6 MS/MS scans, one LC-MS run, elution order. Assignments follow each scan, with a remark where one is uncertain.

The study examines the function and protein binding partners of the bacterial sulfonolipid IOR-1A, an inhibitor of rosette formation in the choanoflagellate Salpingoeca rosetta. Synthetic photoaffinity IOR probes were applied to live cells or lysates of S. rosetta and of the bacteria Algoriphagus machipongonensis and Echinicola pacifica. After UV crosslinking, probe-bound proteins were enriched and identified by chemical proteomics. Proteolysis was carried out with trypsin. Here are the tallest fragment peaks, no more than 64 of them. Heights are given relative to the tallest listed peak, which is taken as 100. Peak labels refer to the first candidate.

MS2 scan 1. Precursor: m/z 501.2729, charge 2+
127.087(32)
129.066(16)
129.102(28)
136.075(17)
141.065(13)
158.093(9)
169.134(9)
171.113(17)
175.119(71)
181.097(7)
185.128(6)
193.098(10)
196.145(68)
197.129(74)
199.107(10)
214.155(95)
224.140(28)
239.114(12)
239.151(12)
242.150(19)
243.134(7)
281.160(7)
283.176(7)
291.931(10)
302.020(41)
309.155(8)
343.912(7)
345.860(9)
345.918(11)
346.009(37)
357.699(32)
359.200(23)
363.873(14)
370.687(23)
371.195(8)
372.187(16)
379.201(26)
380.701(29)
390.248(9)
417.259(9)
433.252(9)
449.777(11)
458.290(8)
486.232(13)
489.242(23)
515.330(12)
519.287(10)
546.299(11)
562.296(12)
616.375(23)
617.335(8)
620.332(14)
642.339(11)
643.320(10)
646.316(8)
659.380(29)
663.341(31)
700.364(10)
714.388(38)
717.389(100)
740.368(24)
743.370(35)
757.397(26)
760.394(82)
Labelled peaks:
* 175.119 = y1 +R
* 433.252 = y3 +SK(carb)
* 562.296 = y4 +E
* 663.341 = y5 +T
* 760.394 = y6 +P
* 380.701 = y6^2+
* 242.150 = b2 +QL
* 158.093 = y1-NH3
* 646.316 = y5-NH3
* 743.370 = y6-NH3
* 372.187 = y6-NH3^2+
* 224.140 = b2-H2O
* 214.155 = a2
Sequence: QLPTESK(carb)R
Estimated probability: 0.85
Chemical formula: C41H72N14O15; Taxon: Salpingoeca rosetta

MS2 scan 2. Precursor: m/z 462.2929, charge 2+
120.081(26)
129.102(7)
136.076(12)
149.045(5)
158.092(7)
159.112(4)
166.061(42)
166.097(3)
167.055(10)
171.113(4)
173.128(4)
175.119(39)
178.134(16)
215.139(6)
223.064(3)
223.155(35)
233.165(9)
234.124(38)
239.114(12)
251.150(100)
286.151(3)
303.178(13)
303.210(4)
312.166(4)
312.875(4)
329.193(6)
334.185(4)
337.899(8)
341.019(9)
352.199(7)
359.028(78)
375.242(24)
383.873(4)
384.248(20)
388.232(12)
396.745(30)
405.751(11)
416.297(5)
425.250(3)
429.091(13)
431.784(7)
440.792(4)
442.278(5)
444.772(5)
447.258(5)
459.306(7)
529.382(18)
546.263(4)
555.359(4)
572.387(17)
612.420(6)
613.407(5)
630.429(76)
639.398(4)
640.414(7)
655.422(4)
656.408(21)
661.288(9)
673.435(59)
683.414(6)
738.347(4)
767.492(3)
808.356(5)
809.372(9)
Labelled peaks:
* 175.119 = y1 +R
* 459.306 = y3 +LK(carb)
* 572.387 = y4 +L
* 673.435 = y5 +T
* 405.751 = y6^2+ +H
* 251.150 = b2 +LH
* 352.199 = b3 +T
* 375.242 = b6^2+ +LLK(carb)
* 158.092 = y1-NH3
* 329.193 = y2-NH3
* 442.278 = y3-NH3
* 555.359 = y4-NH3
* 655.422 = y5-H2O
* 656.408 = y5-NH3
* 396.745 = y6-H2O^2+
* 334.185 = b3-H2O
* 223.155 = a2
* 215.139 = int. TL
* 239.114 = int. HT
Sequence: LHTLLK(carb)R
Estimated probability: 0.90
Chemical formula: C41H74N14O10; Taxon: Salpingoeca rosetta

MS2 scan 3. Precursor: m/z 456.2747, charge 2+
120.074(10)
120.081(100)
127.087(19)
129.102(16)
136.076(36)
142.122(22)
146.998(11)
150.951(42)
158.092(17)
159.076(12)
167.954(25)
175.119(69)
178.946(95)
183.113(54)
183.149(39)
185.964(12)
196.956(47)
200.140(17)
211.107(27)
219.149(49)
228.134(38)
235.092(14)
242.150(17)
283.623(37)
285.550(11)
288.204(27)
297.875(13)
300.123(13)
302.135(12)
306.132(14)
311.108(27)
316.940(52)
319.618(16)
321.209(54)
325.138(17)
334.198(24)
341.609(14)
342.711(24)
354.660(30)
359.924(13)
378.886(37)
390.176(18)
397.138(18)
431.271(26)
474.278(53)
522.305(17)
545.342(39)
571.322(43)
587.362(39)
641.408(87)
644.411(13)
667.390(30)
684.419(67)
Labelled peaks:
* 175.119 = y1 +R
* 474.278 = y3 +QK(carb)
* 587.362 = y4 +L
* 684.419 = y5 +P
* 342.711 = y5^2+
* 228.134 = b2 +LN
* 158.092 = y1-NH3
* 667.390 = y5-NH3
* 334.198 = y5-NH3^2+
* 211.107 = b2-NH3
* 200.140 = a2
Sequence: LNPLQK(carb)R
Estimated probability: 0.90
Chemical formula: C39H70N14O11; Taxon: Salpingoeca rosetta

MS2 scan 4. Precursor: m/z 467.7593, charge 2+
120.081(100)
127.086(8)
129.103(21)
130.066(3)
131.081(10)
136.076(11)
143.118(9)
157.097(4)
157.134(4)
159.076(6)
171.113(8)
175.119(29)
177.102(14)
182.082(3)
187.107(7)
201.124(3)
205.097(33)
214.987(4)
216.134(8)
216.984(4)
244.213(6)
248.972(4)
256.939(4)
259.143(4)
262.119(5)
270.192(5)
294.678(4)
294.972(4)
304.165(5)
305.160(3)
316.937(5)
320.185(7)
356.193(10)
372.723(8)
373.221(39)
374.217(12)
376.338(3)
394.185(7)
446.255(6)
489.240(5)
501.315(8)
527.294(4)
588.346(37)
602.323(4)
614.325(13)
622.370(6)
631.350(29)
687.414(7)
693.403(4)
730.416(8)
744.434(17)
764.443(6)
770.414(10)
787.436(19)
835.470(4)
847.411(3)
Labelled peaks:
* 175.119 = y1 +R
* 373.221 = y3 +PT
* 631.350 = y5 +SK(carb)
* 730.416 = y6 +V
* 787.436 = y7 +G
* 205.097 = b2 +FG
* 304.165 = b3 +V
* 259.143 = y2-NH3
* 356.193 = y3-NH3
* 527.294 = y4-NH3
* 614.325 = y5-NH3
* 770.414 = y7-NH3
* 177.102 = a2
* 129.103 = int. GV-CO
* 157.097 = int. GV
* 187.107 = int. VS
* 120.081 = imm F
Sequence: FGVSK(carb)PTR
Estimated probability: 0.80

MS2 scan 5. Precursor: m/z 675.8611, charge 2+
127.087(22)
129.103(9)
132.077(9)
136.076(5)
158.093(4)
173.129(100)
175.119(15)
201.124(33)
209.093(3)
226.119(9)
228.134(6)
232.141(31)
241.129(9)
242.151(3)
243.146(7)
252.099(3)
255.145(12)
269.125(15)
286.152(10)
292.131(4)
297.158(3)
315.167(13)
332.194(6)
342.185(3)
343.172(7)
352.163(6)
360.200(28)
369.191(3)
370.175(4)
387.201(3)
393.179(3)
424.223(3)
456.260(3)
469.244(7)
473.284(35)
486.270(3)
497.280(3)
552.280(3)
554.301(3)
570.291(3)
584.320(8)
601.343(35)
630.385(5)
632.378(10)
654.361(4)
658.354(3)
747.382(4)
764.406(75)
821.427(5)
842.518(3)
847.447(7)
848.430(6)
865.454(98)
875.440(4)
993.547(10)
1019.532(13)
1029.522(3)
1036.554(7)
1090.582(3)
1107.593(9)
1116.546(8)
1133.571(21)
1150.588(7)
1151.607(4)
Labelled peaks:
* 175.119 = y1 +R
* 232.141 = y2 +G
* 360.200 = y3 +Q
* 473.284 = y4 +L
* 601.343 = y5 +Q
* 764.406 = y6 +Y
* 865.454 = y7 +T
* 1036.554 = y8 +K(carb)
* 1150.588 = y9 +N
* 201.124 = b2 +SL
* 315.167 = b3 +N
* 486.270 = b4 +K(carb)
* 158.093 = y1-NH3
* 343.172 = y3-NH3
* 456.260 = y4-NH3
* 584.320 = y5-NH3
* 747.382 = y6-NH3
* 847.447 = y7-H2O
* 848.430 = y7-NH3
* 424.223 = y7-H2O^2+
* 1019.532 = y8-NH3
* 1133.571 = y9-NH3
* 297.158 = b3-H2O
* 469.244 = b4-NH3
* 570.291 = b5-NH3
* 173.129 = a2
* 228.134 = int. LN
* 242.151 = int. QL
* 286.152 = int. NK(carb)
* 292.131 = int. YQ
* 369.191 = int. NK(carb)T-H2O
* 387.201 = int. NK(carb)T
* 393.179 = int. TYQ
* 136.076 = imm Y
Sequence: SLNK(carb)TYQLQGR
Estimated probability: 0.90
Chemical formula: C57H95N19O19; Taxon: Salpingoeca rosetta

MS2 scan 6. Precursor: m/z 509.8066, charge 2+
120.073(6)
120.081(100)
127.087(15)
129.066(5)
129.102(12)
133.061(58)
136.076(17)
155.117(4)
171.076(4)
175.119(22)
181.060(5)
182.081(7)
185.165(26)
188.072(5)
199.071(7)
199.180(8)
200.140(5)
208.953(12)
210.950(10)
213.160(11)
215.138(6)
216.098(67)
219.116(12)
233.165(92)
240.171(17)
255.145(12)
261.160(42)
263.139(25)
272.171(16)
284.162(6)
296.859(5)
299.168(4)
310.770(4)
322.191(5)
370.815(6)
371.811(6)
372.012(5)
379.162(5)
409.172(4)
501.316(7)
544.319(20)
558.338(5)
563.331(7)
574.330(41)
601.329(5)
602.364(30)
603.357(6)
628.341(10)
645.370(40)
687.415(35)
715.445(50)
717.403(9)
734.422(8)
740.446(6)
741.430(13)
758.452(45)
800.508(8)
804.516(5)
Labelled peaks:
* 175.119 = y1 +R
* 272.171 = y2 +P
* 544.319 = y4 +TK(carb)
* 645.370 = y5 +T
* 758.452 = y6 +L
* 261.160 = b2 +FL
* 255.145 = y2-NH3
* 628.341 = y5-NH3
* 740.446 = y6-H2O
* 741.430 = y6-NH3
* 233.165 = a2
* 215.138 = int. LT
* 120.081 = imm F
Sequence: FLLTTK(carb)PR
Estimated probability: 0.90
Chemical formula: C47H79N13O12; Taxon: Salpingoeca rosetta